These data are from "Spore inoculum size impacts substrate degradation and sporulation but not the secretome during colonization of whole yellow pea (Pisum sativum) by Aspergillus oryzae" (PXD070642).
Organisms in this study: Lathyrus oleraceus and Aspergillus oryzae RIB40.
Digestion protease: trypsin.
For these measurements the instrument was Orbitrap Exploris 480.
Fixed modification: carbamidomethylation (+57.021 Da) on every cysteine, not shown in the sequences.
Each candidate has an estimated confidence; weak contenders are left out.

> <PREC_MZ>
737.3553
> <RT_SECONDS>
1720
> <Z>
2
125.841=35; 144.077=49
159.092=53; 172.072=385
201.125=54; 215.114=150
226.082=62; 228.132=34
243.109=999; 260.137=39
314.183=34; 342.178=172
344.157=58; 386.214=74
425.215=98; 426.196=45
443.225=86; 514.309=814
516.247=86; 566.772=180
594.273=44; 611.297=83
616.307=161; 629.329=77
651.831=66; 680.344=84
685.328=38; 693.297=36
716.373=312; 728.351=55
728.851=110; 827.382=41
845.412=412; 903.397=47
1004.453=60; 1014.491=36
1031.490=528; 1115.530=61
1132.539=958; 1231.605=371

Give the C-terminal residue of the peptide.
Lysine (K)

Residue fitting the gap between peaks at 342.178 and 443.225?
The spacing comes out at 101.047. That corresponds to threonine (T), residue mass 101.048.

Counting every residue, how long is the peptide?
Peptide length = 13 residues.

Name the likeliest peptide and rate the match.
NGAVTWESDPNRK
Certainty: 0.99
Other candidates: none

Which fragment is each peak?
[(144.077, "a2"), (159.092, "imm W"), (172.072, "b2"), (201.125, "int VT"), (215.114, "a3"), (226.082, "b3-NH3"), (228.132, "int GAV"), (243.109, "b3"), (314.183, "a4"), (342.178, "b4"), (425.215, "b5-H2O"), (426.196, "b5-NH3"), (443.225, "b5"), (514.309, "y4"), (516.247, "y8^2+"), (566.772, "y9^2+"), (611.297, "b6-H2O"), (616.307, "y10^2+"), (651.831, "y11^2+"), (716.373, "y6"), (728.351, "parent-H2O^2+"), (728.851, "parent-NH3^2+"), (845.412, "y7"), (1031.490, "y8"), (1132.539, "y9"), (1231.605, "y10")]

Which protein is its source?
Glucoamylase (glaA, P36914, Aspergillus oryzae), residues 581 to 593.

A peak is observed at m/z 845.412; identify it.
Peak m/z 845.412 -> y7: the last 7 residues (ESDPNRK), charge 1+.